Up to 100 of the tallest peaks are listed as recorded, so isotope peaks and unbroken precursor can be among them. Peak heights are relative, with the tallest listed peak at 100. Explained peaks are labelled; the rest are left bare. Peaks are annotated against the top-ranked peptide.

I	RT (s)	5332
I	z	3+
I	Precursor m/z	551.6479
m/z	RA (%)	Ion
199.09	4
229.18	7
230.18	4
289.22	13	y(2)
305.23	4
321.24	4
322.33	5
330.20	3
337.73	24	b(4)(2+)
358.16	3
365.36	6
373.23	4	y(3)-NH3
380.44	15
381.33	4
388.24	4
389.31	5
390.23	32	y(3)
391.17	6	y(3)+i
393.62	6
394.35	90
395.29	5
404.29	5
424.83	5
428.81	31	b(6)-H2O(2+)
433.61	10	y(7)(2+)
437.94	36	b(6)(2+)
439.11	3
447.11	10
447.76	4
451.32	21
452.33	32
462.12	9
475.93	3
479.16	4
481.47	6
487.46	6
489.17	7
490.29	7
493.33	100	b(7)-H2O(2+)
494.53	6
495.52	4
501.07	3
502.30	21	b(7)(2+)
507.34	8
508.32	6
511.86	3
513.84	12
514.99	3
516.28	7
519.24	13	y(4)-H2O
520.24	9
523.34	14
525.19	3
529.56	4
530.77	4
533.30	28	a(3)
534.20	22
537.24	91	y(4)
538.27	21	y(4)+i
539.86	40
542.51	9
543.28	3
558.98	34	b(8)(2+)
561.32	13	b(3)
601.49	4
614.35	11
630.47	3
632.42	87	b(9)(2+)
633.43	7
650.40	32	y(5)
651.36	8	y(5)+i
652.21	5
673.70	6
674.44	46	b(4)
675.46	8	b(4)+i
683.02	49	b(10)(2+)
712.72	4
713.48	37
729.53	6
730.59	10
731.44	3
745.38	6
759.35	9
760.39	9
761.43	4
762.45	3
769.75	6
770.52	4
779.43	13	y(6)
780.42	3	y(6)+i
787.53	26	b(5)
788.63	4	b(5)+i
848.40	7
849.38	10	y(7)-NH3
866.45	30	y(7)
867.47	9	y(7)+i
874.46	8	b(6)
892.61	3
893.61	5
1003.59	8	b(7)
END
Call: [TMTpro]-AGQLLSELFTNR (probable, 95%) or [TMTpro]-AGQLISELFTNR (outside chance, 5%)
Mass alone cannot separate the I and L versions.
Molecular formula: C67[13C]7H122N18[15N]2O22 | Bonds covered: 8 of 11 | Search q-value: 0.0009 | Measured neutral mass: 1651.922 Da | Residues the ladder does not order: A1-Q3, N11-R12

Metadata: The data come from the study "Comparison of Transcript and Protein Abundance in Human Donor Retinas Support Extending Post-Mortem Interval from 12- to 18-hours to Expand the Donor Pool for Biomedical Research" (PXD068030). In terms of species, the sample is from Homo sapiens. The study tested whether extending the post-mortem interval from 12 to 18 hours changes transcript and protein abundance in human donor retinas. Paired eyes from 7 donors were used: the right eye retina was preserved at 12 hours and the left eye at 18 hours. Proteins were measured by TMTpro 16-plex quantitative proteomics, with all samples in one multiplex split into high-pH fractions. Conditions of this sample: material: retina (macular punch inferior to fovea); mixed in multiplex: post-mortem interval 12 h and 18 h, 7 donors; fraction: high pH fraction 33% acetonitrile. Protease for the digest: trypsin. Data were collected with CID fragmentation on Orbitrap Eclipse. Expect fragment mass errors of up to 0.5 m/z.